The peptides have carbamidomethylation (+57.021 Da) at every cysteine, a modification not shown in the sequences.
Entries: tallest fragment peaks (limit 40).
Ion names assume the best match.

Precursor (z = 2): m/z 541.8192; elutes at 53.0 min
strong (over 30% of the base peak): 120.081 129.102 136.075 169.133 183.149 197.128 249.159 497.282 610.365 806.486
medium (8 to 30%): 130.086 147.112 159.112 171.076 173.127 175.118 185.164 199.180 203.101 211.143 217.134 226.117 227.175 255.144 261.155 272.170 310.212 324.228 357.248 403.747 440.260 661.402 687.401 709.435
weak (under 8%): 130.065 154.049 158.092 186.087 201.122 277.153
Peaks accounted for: 136.075: imm(Y), 158.092: y1-NH3+, 169.133: int PV-CO, 175.118: y1+, 183.149: int IP-CO, 197.128: int PV, 211.143: int IP, 226.117: int GPA, 249.159: a2+, 255.144: y2-NH3+, 272.170: y2+, 277.153: b2+, 310.212: int IPV, 403.747: y8++, 440.260: y4+, 497.282: y5+, 610.365: y6+, 709.435: y7+, 806.486: y8+
Best match: YIPVLGPAPR (very strong)
Elemental formula: C52H83N13O12
Calculated monoisotopic mass: 1081.6284 Da
Error: -4.2 ppm
Matched intensity: 73%
Cleavages seen: 7 of 9
Protein: Nucleolar protein 10 (Nol10, Q5RJG1)
Observed mass: 1081.624 Da
Order not fixed by the main ion series: Y1-I2, P7-A8

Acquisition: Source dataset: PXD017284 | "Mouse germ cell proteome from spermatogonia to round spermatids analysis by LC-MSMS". Organism: Mus musculus. Experimental condition: material: male germ cells; fraction: fraction 5. Enzyme: trypsin. Fragmentation: HCD; instrument: Q Exactive HF.